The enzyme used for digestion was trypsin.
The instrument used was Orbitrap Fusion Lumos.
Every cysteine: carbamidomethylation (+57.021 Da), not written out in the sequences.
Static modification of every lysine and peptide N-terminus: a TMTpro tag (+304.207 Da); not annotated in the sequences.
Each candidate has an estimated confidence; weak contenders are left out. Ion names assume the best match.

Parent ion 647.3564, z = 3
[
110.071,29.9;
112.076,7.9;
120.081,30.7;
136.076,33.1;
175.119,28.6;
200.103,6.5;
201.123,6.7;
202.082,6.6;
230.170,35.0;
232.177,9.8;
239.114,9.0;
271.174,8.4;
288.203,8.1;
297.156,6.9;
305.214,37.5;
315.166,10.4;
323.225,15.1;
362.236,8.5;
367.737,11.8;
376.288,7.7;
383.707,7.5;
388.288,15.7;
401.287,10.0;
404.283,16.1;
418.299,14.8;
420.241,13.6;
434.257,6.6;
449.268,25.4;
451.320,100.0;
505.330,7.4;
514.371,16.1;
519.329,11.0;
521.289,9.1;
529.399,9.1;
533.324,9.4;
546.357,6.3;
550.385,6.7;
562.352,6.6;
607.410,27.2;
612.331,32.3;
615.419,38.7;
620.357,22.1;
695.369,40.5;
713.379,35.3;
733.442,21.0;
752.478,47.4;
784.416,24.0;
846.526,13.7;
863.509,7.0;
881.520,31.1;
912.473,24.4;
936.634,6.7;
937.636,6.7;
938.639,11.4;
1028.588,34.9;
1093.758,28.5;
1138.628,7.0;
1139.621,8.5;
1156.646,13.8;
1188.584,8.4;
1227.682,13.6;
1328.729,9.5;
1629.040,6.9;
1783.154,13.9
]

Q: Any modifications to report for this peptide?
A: No, none.

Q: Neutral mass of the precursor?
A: 1939.047 Da = 3 × (m/z − 1.00728).

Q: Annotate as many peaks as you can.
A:
175.119: y1
288.203: y2
401.287: y3
514.371: y4
615.419: y5
752.478: y6
881.520: y7
1028.588: y8
1156.646: y9
1227.682: y10
1328.729: y11
362.236: b1
449.268: b2
612.331: b3
713.379: b4
784.416: b5
912.473: b6
1188.584: b8
271.174: y2-NH3
367.737: y6-H2O^2
863.509: y7-H2O
1138.628: y9-H2O
1139.621: y9-NH3
695.369: b4-H2O
200.103: int. AQ
239.114: int. HT
110.071: immonium H
120.081: immonium F
136.076: immonium Y
305.214: whole tag

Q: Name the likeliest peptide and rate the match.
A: GSYTAQFEHTILLR
Confidence: 0.99

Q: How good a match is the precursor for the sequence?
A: The calculated m/z is 647.3569, so the error is -0.7 ppm.

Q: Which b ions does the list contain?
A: b1, b2, b3, b4, b5, b6 and b8.

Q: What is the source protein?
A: Methionine aminopeptidase 2 (Metap2, O08663), residues 452 to 465.

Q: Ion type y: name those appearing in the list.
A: y1, y2, y3, y4, y5, y6, y7, y8, y9, y10 and y11.